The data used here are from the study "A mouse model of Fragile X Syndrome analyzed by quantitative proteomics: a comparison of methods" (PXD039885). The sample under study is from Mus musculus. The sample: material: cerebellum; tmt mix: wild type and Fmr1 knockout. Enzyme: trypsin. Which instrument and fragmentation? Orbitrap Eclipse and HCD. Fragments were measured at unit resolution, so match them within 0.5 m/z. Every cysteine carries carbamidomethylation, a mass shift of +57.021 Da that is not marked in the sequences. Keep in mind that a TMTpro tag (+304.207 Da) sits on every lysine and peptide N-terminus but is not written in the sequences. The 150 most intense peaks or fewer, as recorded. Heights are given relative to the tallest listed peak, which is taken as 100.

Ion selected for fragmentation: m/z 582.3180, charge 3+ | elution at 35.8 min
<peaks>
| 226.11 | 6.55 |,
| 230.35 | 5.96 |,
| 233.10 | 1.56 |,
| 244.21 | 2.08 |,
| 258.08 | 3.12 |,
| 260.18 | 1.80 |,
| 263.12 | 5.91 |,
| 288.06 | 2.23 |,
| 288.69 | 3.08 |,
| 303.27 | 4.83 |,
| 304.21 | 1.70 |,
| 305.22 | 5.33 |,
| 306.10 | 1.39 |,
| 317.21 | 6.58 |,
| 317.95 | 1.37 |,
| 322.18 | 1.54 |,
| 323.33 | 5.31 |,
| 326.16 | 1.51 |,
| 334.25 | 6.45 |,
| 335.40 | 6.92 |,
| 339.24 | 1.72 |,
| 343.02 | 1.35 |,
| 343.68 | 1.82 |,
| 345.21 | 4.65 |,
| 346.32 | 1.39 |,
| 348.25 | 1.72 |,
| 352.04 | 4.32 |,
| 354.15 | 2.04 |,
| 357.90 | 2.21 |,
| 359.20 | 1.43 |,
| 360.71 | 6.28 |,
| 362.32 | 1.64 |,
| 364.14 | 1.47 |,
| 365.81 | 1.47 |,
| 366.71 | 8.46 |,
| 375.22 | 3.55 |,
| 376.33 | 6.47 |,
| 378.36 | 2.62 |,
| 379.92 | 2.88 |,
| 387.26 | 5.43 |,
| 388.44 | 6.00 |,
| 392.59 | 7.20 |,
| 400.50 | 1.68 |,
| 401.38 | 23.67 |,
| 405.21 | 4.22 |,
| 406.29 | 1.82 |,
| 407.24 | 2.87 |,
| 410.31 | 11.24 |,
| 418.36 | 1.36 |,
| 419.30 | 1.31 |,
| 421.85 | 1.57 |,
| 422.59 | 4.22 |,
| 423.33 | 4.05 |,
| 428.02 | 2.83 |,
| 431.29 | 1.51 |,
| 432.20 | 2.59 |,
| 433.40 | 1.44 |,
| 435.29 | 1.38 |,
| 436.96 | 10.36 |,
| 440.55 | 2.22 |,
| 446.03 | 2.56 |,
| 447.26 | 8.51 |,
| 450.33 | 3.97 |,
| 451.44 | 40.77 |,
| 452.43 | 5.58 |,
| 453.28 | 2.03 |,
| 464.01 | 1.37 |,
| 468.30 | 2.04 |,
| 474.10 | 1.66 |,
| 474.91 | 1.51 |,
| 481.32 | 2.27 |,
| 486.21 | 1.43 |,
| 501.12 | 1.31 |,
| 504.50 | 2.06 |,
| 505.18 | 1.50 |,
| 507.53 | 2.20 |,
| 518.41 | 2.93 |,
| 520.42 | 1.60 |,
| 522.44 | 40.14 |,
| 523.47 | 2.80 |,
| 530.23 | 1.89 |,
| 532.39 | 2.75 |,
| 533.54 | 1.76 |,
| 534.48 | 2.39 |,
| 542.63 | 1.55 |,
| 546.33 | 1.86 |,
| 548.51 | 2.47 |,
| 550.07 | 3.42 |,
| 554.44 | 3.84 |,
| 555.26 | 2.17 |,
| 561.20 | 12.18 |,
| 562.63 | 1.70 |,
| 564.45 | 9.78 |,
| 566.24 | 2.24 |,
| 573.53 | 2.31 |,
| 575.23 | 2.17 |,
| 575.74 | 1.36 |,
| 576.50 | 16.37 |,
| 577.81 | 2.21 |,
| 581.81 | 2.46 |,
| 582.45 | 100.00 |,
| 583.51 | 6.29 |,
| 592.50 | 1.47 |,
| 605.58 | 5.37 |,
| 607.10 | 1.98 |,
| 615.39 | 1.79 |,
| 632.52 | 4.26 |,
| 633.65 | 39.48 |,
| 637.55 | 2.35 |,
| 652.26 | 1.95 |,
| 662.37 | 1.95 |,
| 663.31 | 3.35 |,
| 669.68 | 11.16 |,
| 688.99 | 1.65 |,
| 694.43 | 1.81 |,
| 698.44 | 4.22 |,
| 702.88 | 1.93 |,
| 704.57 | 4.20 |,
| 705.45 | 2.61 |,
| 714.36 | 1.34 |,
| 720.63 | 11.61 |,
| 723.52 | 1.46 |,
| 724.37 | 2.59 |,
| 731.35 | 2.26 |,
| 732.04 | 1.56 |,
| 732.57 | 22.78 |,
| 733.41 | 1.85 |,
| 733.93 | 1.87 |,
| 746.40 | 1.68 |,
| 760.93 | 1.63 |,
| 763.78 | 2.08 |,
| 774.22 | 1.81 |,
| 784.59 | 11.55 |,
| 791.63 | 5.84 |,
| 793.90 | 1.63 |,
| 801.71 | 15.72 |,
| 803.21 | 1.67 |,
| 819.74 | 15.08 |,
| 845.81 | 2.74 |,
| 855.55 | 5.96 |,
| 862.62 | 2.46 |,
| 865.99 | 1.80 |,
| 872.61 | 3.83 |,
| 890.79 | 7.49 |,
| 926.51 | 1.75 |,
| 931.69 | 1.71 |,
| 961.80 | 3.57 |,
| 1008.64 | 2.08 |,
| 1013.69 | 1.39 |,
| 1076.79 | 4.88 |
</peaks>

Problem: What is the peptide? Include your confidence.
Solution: AAEGVSAADM(ox)AK, very high

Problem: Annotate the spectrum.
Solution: [(451.44, "y1"), (522.44, "y2"), (633.65, "b4"), (401.38, "b6-H2O²⁺"), (732.57, "b5"), (819.74, "b6"), (784.59, "y4"), (410.31, "b6²⁺"), (669.68, "y3"), (436.96, "b7-H2O²⁺"), (447.26, "b2"), (890.79, "b7"), (335.40, "y3²⁺"), (376.33, "b1"), (855.55, "y5"), (452.43, "y1 iso1"), (1076.79, "b9"), (961.80, "b8"), (523.47, "y2 iso1"), (733.41, "b5 iso1"), (1013.69, "y7")]

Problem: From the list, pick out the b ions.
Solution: b1, b2, b4, b5, b6, b7, b8 and b9.

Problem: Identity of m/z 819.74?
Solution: The ion b6 gives the peak at m/z 819.74; it corresponds to the first 6 residues (AAEGVS), charge 1+.

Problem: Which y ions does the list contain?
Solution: y1, y2, y3, y4, y5 and y7.

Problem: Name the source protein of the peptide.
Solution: RNA-binding protein 28 (Rbm28, Q8CGC6), residues 444 to 455.